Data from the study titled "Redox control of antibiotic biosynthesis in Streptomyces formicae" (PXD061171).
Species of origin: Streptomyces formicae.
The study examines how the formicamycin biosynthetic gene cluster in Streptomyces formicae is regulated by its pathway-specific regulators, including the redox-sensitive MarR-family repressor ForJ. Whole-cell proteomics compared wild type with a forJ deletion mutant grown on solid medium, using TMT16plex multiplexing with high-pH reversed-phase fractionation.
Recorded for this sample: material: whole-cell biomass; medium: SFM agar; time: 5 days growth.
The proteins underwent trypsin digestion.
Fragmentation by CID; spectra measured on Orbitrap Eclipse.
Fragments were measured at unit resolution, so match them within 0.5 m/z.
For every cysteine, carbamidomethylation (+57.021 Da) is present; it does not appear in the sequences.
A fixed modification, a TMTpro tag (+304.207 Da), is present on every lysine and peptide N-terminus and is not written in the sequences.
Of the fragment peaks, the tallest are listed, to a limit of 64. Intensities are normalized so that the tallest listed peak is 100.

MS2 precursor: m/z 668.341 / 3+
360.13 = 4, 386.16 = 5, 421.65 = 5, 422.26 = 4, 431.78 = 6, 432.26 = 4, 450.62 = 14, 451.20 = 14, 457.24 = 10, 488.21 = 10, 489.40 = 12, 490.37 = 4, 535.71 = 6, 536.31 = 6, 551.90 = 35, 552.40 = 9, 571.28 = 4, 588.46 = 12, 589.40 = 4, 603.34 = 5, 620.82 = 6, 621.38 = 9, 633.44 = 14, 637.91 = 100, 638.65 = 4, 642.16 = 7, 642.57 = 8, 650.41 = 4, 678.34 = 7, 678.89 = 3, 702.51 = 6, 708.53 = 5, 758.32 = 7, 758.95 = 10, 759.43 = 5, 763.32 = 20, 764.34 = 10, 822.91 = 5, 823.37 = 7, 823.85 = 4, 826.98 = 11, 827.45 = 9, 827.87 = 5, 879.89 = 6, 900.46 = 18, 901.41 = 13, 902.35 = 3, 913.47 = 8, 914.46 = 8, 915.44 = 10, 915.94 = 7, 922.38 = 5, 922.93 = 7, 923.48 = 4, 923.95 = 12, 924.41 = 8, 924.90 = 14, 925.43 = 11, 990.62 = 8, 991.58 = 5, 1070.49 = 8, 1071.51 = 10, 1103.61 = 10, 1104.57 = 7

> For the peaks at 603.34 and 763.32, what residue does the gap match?
The interval measures 159.98 and matches cysteine (C) with carbamidomethylation, residue mass 160.03.

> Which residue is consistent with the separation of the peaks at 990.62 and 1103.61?
Peak-to-peak difference 112.99; matches leucine or isoleucine (L/I), residue mass 113.08.

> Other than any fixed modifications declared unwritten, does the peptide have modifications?
No, nothing to report.

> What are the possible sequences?
ALVNCAGLHCDEIAR [99%]

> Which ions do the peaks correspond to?
488.21 [y4] | 603.34 [y5] | 763.32 [y6] | 900.46 [y7] | 451.20 [y7++] | 1070.49 [y9] | 535.71 [y9++] | 571.28 [y10++] | 708.53 [y12++] | 489.40 [b2] | 588.46 [b3] | 702.51 [b4] | 990.62 [b7] | 1103.61 [b8] | 551.90 [b8++] | 620.82 [b9++] | 822.91 [b12++] | 915.44 [b14++ or b6-H2O] | 490.37 [b2 iso1] | 589.40 [b3 iso1] | 764.34 [y6 iso1] | 901.41 [y7 iso1] | 991.58 [b7 iso1] | 1104.57 [b8 iso1]

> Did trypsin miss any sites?
No missed sites.

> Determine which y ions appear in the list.
y4, y5, y6, y7, y9, y10 and y12.

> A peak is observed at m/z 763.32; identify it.
The identity of the m/z 763.32 peak is y6: the last 6 residues (CDEIAR), charge 1+.